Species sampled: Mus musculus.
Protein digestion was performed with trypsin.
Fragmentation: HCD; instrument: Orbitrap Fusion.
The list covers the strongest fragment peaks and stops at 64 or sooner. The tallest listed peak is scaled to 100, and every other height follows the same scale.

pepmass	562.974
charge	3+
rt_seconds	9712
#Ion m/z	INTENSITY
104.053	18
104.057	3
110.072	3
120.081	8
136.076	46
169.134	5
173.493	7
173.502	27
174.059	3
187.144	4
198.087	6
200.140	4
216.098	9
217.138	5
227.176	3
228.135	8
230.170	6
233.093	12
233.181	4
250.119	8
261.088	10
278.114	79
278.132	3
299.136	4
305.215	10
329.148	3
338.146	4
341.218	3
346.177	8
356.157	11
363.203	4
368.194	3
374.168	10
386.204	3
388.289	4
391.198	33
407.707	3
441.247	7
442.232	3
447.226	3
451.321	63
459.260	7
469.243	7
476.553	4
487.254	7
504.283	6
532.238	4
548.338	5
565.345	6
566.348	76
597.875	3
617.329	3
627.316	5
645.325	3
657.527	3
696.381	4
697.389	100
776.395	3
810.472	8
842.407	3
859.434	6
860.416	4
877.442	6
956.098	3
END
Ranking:
1. YNILGTNTIMDK(tmtpro) (99%)
Formula: C68[13C]7H124N16[15N]2O23S
Calculated mass: 1685.8983 Da
Share of listed intensity explained: 74%
Labelled peaks: imm M at 104.053, imm Y at 136.076, int. TN-H2O at 198.087, int. NI-CO at 200.140, int. TN at 216.098, int. IL at 227.176, int. NI at 228.135, a2 at 250.119, b2-NH3 at 261.088, b2 at 278.114, cleaved tag at 305.215, int. NIL at 341.218, int. TIM at 346.177, a3 at 363.203, b3-NH3 at 374.168, int. LGTN at 386.204, b3 at 391.198, y1 at 451.321, b4-NH3 at 487.254, b4 at 504.283, y2-H2O at 548.338, y2 at 566.348, b6-NH3 at 645.325, y3 at 697.389, b7 at 776.395, y4 at 810.472, b8-H2O at 859.434, b8-NH3 at 860.416, b8 at 877.442